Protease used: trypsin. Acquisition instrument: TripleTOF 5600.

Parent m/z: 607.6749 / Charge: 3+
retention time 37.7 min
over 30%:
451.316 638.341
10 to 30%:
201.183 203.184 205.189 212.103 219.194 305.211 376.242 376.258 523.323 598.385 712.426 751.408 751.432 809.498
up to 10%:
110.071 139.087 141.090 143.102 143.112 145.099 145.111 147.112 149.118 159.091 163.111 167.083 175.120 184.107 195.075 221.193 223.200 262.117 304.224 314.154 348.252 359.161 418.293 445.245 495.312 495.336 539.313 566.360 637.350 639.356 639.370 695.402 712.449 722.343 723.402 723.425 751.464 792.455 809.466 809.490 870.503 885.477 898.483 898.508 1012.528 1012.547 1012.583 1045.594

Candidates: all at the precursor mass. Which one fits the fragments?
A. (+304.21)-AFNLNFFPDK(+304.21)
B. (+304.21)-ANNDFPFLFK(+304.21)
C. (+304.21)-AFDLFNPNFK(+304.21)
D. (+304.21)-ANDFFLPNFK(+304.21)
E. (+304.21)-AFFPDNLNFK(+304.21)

Option C: (+304.21)-AFDLFNPNFK(+304.21).

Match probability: 99%
Fragment ions: 184.11 [NP-CO internal], 212.10 [NP internal], 305.21 [tag ion], 348.25 [a1], 376.24 [b1], 451.32 [y1], 523.32 [b2], 598.39 [y2], 638.34 [b3], 695.40 [y3-NH3], 712.43 [y3], 723.40 [y9++], 751.43 [b4], 792.46 [y4-NH3], 809.49 [y4], 870.50 [a5], 898.51 [b5], 1012.55 [b6]